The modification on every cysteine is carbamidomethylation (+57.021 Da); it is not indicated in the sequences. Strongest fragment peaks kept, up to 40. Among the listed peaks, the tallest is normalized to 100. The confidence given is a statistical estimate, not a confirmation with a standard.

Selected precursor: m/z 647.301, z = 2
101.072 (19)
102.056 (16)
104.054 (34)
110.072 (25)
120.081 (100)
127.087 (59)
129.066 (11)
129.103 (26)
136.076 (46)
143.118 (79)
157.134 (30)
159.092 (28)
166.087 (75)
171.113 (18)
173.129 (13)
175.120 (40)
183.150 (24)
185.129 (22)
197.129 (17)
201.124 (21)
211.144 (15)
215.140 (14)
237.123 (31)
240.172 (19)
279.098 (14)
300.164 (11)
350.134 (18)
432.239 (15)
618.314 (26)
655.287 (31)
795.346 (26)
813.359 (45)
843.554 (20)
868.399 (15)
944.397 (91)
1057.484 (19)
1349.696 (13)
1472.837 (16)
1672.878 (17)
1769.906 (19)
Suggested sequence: SMAEHVSAMLAF
P(correct): 0.80
Observed mass: 1292.587 Da
What each peak is: 102.056 (imm E), 104.054 (imm M), 110.072 (imm H), 120.081 (imm F), 157.134 (int LA-CO), 166.087 (y1), 185.129 (int LA), 237.123 (y2), 655.287 (b6), 795.346 (b8-H2O), 813.359 (b8), 944.397 (b9), 1057.484 (b10)

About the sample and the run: Sampled organism(s): Enterobacter cloacae. Sample conditions: strain: ATCC 23355; material: cell lysate; extract: streptavidin enrichment of click-labelled proteins. Proteins were digested with trypsin. For these measurements the instrument was Q Exactive Plus. Processing: isotope clusters collapsed and converted to charge 1; other peaks left as measured.